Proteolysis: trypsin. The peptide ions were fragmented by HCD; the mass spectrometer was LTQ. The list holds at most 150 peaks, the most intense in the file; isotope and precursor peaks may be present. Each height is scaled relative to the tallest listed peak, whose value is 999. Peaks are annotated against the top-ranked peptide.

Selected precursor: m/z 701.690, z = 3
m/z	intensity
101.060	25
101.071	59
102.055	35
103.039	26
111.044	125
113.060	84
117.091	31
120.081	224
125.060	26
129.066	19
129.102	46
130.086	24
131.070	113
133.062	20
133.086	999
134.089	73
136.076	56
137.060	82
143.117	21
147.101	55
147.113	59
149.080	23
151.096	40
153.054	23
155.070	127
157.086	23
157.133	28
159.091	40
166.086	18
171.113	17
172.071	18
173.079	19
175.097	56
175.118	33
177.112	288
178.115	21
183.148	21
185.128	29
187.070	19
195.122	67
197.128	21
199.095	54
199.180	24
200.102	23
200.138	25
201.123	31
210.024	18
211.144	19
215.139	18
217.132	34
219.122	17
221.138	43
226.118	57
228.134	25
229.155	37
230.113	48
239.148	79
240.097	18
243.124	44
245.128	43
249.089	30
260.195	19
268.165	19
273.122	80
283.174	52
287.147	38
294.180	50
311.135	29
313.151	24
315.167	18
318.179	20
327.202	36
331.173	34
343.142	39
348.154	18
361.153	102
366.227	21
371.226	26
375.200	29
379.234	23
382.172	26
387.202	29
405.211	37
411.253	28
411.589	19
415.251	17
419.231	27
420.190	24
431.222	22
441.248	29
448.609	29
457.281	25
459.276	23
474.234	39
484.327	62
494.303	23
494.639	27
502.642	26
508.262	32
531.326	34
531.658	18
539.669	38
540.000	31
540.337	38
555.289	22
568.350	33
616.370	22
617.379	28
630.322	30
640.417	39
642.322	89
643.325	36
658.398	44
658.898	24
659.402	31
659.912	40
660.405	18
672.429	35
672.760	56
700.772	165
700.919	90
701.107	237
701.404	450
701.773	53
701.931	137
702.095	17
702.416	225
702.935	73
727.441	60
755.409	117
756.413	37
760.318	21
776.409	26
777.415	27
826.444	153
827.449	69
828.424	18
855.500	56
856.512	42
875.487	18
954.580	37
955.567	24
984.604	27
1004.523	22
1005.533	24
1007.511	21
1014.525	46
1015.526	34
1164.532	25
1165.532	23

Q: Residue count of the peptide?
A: It has 19 residues.

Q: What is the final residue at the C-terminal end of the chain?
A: K, lysine.

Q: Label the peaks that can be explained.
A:
147.113,y1 +K
294.180,y2 +F
441.248,y3 +F
555.289,y4 +N
642.322,y5 +S
755.409,y6 +L
826.444,y7 +A
318.179,b3 +FGI
405.211,b4 +S
630.322,b6 +PQ
1164.532,b11
129.102,y1-18
130.086,y1-17
313.151,y5-17^2
387.202,b4-18
101.071,imm Q
102.055,imm E
120.081,imm F
643.325,y5 isotope
756.413,y6 isotope
827.449,y7 isotope
1165.532,b11 isotope

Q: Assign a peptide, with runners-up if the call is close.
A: {"FGISPQSFEGNIALSNFFK": "secure"}

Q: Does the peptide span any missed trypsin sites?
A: Missed cleavages: none.